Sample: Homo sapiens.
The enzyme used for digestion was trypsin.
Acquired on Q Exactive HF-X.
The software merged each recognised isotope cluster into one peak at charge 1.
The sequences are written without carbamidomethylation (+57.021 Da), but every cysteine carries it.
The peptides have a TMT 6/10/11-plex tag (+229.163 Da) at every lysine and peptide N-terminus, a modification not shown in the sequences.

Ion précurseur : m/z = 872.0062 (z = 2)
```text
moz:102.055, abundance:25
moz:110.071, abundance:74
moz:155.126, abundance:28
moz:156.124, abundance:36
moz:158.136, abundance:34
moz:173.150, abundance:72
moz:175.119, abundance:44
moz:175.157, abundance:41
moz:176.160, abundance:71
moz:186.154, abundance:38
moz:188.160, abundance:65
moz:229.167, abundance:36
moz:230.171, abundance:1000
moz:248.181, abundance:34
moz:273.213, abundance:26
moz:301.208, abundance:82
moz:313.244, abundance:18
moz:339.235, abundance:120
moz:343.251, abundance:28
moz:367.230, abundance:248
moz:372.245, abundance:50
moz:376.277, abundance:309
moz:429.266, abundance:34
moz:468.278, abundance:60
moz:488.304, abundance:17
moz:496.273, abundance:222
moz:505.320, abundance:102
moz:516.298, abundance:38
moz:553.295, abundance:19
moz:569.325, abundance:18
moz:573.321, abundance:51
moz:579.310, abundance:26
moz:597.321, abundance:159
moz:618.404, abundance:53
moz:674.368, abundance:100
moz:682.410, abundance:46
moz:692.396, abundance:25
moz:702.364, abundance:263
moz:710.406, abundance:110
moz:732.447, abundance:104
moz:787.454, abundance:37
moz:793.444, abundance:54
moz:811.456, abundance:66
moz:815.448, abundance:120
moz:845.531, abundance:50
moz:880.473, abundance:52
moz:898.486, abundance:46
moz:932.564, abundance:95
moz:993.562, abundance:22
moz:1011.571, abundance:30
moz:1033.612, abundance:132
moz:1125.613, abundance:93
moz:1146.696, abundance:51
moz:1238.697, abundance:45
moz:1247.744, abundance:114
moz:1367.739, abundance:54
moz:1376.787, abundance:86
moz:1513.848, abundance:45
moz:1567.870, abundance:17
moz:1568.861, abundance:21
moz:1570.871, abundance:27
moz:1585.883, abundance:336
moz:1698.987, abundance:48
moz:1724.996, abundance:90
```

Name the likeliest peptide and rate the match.
HETLTSLNLEK (very strong)

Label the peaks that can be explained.
376.277 -> y1 +K, 505.320 -> y2 +E, 618.404 -> y3 +L, 732.447 -> y4 +N, 845.531 -> y5 +L, 932.564 -> y6 +S, 1033.612 -> y7 +T, 1146.696 -> y8 +L, 1247.744 -> y9 +T, 1376.787 -> y10 +E, 367.230 -> b1 +H, 496.273 -> b2 +E, 597.321 -> b3 +T, 710.406 -> b4 +L, 811.456 -> b5 +T, 898.486 -> b6 +S, 1011.571 -> b7 +L, 1125.613 -> b8 +N, 1238.697 -> b9 +L, 1367.739 -> b10 +E, 579.310 -> b3-18, 692.396 -> b4-18, 793.444 -> b5-18, 880.473 -> b6-18, 993.562 -> b7-18, 339.235 -> a1, 468.278 -> a2, 569.325 -> a3, 682.410 -> a4, 102.055 -> immonium E, 110.071 -> immonium H, 230.171 -> cleaved tag

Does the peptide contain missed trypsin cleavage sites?
Zero missed sites.

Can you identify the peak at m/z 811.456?
m/z: 811.456 | Ion: b5 | Description: the first 5 residues (HETLT), charge 1+